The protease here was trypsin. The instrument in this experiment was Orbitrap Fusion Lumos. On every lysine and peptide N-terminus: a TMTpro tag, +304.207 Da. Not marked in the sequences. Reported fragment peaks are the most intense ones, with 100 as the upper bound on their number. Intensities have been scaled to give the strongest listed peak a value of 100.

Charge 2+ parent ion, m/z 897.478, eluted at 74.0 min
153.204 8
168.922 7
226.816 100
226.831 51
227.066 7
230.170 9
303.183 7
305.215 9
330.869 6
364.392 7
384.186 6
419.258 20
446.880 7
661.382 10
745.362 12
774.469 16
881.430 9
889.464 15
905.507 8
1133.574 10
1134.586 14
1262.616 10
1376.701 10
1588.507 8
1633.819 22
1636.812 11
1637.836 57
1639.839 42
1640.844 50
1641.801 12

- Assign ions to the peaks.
  y2 303.183, y8 889.464, y10 1133.574, y11 1262.616, b1 419.258, b3 661.382, b4 774.469, b5 905.507, intact tag 305.215, y10 isotope 1134.586

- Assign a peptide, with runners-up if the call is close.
  1. NIELMASPSIMQR | 99%

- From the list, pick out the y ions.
  y2, y8, y10 and y11.